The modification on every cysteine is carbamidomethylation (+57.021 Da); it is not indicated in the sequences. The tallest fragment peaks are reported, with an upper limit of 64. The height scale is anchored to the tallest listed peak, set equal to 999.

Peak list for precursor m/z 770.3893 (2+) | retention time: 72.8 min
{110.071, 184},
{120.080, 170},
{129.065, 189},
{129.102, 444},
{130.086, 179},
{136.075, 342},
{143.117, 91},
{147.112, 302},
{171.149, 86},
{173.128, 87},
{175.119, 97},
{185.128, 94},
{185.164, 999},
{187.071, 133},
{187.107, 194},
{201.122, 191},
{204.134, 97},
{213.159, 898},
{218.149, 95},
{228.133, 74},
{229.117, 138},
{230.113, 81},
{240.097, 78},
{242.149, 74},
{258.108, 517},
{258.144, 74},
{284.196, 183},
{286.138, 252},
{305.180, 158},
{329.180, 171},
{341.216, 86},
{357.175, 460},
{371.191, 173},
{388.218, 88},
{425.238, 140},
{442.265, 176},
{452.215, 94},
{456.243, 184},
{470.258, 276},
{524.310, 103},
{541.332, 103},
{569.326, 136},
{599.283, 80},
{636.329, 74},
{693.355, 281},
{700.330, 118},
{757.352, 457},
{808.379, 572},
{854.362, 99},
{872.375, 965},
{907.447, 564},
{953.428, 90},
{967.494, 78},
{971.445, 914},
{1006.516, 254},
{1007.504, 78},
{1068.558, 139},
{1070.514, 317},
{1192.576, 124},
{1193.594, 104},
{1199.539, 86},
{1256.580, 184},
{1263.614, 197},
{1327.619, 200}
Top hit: VLAGEVVDGTFM(+15.99)SAK [confident]
PTMs: oxidation on M12
Formula: C67H110N16O23S
Monoisotopic mass: 1538.7650 Da
Matched intensity: 83%
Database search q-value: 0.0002
Precursor neutral mass: 1538.764 Da
Order not shown by the fragments: V1-L2
Peak labels: 120.08 F immonium, 129.07 internal AG, 129.10 y1-H2O, 130.09 y1-NH3, 147.11 y1, 185.13 internal LA, 185.16 a2, 187.07 internal GE, 201.12 y2-NH3, 213.16 b2, 218.15 y2, 229.12 internal EV, 240.10 internal AGE-H2O, 242.15 internal LAG, 258.11 internal AGE, 284.20 b3, 286.14 internal GEV, 305.18 y3, 341.22 b4, 357.18 internal AGEV, 371.19 internal LAGE, 388.22 y4-CH4SO, 442.27 a5, 452.22 y4, 470.26 b5, 541.33 a6, 569.33 b6, 599.28 y5, 636.33 y6-CH4SO, 693.36 y7-CH4SO, 700.33 y6, 757.35 y7, 808.38 y8-CH4SO, 854.36 y8-H2O, 872.38 y8, 907.45 y9-CH4SO, 953.43 y9-H2O, 971.45 y9, 1006.52 y10-CH4SO, 1070.51 y10, 1192.58 y12-CH4SO, 1256.58 y12, 1263.61 y13-CH4SO, 1327.62 y13

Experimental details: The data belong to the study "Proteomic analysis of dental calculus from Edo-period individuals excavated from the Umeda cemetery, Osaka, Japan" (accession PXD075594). Palaeoproteomic analysis of dental calculus from premodern commoners buried in an urban cemetery, used to identify dietary proteins and assess the accessibility of food items. Calculus from each individual was extracted separately, and EDTA and pellet fractions were analysed by LC-MS/MS alongside bone collagen stable isotope analysis. The sample: organism: Homo sapiens; material: dental calculus (archaeological). Digestion of the proteins employed trypsin. Mass spectrometer Q Exactive Plus, fragmentation HCD.